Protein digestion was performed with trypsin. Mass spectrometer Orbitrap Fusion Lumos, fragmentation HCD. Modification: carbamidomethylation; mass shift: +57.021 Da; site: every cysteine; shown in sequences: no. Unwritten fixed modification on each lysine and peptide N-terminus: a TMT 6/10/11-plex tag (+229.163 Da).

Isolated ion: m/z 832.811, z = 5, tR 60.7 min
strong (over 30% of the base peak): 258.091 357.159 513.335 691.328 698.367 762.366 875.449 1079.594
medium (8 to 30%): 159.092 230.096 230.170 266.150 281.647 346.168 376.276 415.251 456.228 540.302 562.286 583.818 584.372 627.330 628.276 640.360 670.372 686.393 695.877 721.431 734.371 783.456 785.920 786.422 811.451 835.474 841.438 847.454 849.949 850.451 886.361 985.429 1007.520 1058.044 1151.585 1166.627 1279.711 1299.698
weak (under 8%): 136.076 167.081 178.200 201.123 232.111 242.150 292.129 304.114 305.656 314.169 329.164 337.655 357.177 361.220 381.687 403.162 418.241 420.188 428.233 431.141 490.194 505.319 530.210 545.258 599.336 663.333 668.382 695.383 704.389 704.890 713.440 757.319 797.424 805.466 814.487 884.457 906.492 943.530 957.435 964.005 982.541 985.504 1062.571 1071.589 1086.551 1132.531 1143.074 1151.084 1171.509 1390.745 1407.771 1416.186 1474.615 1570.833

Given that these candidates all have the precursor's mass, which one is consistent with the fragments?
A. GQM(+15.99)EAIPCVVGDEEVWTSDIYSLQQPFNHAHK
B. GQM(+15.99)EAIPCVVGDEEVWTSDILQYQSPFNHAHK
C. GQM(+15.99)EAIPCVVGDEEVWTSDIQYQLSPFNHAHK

Select C (GQM(+15.99)EAIPCVVGDEEVWTSDIQYQLSPFNHAHK).

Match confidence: 0.99
What each peak is:
* 136.076 = imm. Y
* 159.092 = imm. W
* 201.123 = internal LS
* 230.096 = internal PC-28
* 230.170 = whole tag
* 242.150 = internal IQ
* 258.091 = internal PC
* 292.129 = internal QY
* 304.114 = internal TSD
* 314.169 = internal EAI
* 357.159 = internal PCV
* 357.177 = internal DIQ
* 361.220 = y4(2+)
* 376.276 = y1
* 415.251 = b2
* 418.241 = y5(2+)
* 420.188 = internal QYQ
* 431.141 = internal GDEE
* 456.228 = internal PCVV
* 490.194 = internal WTSD
* 513.335 = y2
* 540.302 = y7(2+)
* 545.258 = b3-17
* 562.286 = b3
* 583.818 = y8(2+)
* 584.372 = y3
* 627.330 = b4-64
* 628.276 = internal PCVVGD
* 640.360 = y9(2+)
* 663.333 = a4
* 691.328 = b4
* 695.383 = y10-18(2+)
* 695.877 = y10-17(2+)
* 698.367 = b5-64
* 704.389 = y10(2+)
* 704.890 = y10(2+) M+1
* 721.431 = y4
* 734.371 = a5
* 762.366 = b5
* 785.920 = y11(2+)
* 786.422 = y11(2+) M+1
* 811.451 = b6-64
* 835.474 = y5
* 841.438 = y12-17(2+)
* 847.454 = a6
* 849.949 = y12(2+)
* 850.451 = y12(2+) M+1
* 875.449 = b6
* 906.492 = y13(2+)
* 964.005 = y14(2+)
* 982.541 = y6
* 1007.520 = y15(2+)
* 1058.044 = y16(2+)
* 1062.571 = y7-17
* 1079.594 = y7
* 1132.531 = b8
* 1151.084 = y17(2+)
* 1151.585 = y17(2+) M+1
* 1166.627 = y8
* 1279.711 = y9
* 1390.745 = y10-17
* 1407.771 = y10
* 1570.833 = y11
Likely also present: IQEITEQLDITTSEYEK, charge 3, m/z 833.45; its peaks: y2 505.319, y3 668.382, b4 713.440, y4 797.424, b5 814.487, y5 884.457, b6 943.530, y6 985.504, b7 1071.589, y7 1086.551, b9 1299.698